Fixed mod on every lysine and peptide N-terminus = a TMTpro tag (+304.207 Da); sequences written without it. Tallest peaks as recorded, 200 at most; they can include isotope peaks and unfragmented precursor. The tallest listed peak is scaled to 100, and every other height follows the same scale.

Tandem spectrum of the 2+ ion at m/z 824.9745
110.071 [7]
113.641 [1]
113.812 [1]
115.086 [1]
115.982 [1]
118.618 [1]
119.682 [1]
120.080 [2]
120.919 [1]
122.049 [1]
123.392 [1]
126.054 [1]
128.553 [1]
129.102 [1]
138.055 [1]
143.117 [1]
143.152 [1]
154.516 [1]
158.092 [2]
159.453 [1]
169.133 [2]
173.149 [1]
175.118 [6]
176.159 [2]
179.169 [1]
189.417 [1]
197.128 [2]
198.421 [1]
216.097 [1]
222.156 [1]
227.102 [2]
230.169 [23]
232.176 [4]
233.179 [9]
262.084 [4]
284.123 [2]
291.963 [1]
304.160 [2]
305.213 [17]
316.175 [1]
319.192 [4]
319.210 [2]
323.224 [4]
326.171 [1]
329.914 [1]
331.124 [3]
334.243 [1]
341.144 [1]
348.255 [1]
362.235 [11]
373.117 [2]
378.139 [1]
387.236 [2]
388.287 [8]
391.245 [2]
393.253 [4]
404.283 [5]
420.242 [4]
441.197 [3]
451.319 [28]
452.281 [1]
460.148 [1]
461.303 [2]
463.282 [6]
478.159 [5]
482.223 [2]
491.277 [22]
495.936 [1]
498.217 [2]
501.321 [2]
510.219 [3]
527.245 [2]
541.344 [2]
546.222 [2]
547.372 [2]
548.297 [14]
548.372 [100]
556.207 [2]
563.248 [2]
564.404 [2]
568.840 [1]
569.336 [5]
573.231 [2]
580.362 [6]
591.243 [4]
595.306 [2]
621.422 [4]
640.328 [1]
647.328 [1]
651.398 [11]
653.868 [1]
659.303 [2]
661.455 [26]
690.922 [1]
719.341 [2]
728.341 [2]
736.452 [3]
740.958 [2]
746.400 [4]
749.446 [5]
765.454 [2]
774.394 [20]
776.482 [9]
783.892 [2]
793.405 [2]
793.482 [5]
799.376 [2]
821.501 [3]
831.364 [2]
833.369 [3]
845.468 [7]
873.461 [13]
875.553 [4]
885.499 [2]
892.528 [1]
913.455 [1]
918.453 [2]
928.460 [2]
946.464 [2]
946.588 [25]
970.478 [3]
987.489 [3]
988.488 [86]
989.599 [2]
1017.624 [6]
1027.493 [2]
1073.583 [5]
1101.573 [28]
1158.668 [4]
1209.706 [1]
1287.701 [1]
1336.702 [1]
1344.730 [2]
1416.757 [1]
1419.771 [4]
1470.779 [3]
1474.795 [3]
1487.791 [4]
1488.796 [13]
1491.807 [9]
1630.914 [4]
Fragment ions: 451.319 y1 +K, 548.372 y2 +P, 661.455 y3 +I, 776.482 y4 +D, 875.553 y5 +V, 1158.668 y8 +GPE, 1287.701 y9 +E, 362.235 b1 +G, 491.277 b2 +E, 548.297 b3 +G, 774.394 b5 +PE, 873.461 b6 +V, 988.488 b7 +D, 1101.573 b8 +I, 970.478 b7-H2O, 334.243 a1, 463.282 a2, 746.400 a5, 845.468 a6, 1073.583 a8, 227.102 int PE, 284.123 int EGP, 326.171 int PEV, 441.197 int PEVD, 305.213 intact tag
Assignment: GEGPEVDIPK
Probability: 99%
Modified residues: only the fixed ones
Explained intensity: 55%
Cleavages seen: 8 of 9
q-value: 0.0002
Species: Mus musculus
Neutral mass: 1647.934 Da

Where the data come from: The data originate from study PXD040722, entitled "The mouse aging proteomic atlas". Organism: Mus musculus. Recorded for this sample: strain: C57BL/6J; genotype: wild type; mixed in run: ages 6, 15, 24 and 30 months. Digestion protease: trypsin. Acquisition was done on Orbitrap Fusion Lumos.